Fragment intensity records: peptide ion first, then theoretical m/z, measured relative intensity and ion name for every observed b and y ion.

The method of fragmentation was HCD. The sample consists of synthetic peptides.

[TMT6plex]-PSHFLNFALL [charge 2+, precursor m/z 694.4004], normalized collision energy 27
> 245.186[4] y2
> 406.237[3] b5++
> 463.258[21] b6++
> 536.792[50] b7++
> 551.314[2] b3
> 572.311[100] b8++
> 628.853[23] b9++
> 698.382[2] b4
> 811.466[4] b5
> 925.509[2] b6
> 1072.578[1] b7
> 1143.615[3] b8

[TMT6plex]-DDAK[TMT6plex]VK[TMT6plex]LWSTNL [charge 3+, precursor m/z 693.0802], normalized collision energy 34
> 132.102[8] y1
> 246.145[21] y2
> 345.197[47] b1
> 347.193[8] y3
> 434.225[4] y4
> 444.763[20] b4++
> 460.224[100] b2
> 494.297[16] b5++
> 531.261[6] b3
> 595.361[10] y8++
> 620.304[4] y5
> 672.926[33] b6++
> 729.468[24] b7++
> 773.990[4] y9++
> 809.508[36] y10++
> 822.508[10] b8++
> 866.024[10] b9++
> 867.022[12] y11++
> 888.519[8] b4
> 916.548[5] b10++
> 973.569[5] b11++
> 987.588[3] b5
> 1090.646[5] y7

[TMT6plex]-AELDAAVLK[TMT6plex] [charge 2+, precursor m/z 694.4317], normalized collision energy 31
> 301.207[21] b1
> 376.276[46] y1
> 430.250[40] b2
> 489.360[39] y2
> 543.334[21] b3
> 588.428[21] y3
> 658.361[100] b4
> 659.465[23] y4
> 729.398[24] b5
> 730.502[83] y5
> 800.435[32] b6
> 845.529[25] y6
> 899.504[39] b7
> 958.613[21] y7
> 1012.588[22] b8
> 1087.656[16] y8